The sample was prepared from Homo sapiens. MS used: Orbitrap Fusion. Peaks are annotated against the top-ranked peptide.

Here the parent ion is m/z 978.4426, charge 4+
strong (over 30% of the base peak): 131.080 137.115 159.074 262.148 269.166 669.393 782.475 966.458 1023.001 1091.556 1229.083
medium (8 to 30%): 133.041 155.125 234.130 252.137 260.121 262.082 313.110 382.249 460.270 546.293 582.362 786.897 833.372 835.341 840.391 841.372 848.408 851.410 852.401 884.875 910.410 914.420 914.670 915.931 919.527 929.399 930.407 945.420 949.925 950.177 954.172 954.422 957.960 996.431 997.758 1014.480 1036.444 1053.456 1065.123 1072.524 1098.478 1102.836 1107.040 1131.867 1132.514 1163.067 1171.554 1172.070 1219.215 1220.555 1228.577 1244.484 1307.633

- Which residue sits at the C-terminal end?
  That is lysine (K).

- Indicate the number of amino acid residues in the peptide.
  Length: 34 residues.

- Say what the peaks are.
  966.458 (y17^2+), 137.115 (y1-H2O), 1023.001 (y18^2+), 269.166 (y2), 669.393 (y6), 131.080 (a2), 159.074 (b2), 1091.556 (y10), 782.475 (y7), 1229.083 (y22-H3PO4^2+ 13C), 260.121 (b3), 546.293 (y10^2+), 851.410 (y15^2+), 919.527 (y8), 1172.070 (y21-H3PO4^2+ 13C), 155.125 (y1), 382.249 (y3), 1171.554 (y21-H3PO4^2+), 1307.633 (y12), 1228.577 (y22-H3PO4^2+), 262.082 (int(TC(cam))), 786.897 (y14^2+), 460.270 (y8^2+), 1107.040 (y20-H3PO4^2+), 582.362 (y5), 915.931 (y16^2+), 1244.484 (b11), 252.137 (y2-NH3), 133.041 (imm C(cam)), 884.875 (b16-H3PO4^2+), 1220.555 (y21^2+), 835.341 (b15-H3PO4^2+), 1014.480 (y18-NH3^2+), 1072.524 (y19^2+), 957.960 (y17-NH3^2+)

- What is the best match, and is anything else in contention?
  SATC(cam)SNEEK(+8)DNLNES(ph)VITEEK(+8)ETDGDHLSSLLNK(+8) (prob. 95%)

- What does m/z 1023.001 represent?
  m/z 1023.001 is assigned as y18^2+, that is, the last 18 residues (ITEEKETDGDHLSSLLNK), charge 2+.

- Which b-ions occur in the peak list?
  b2, b3 and b11.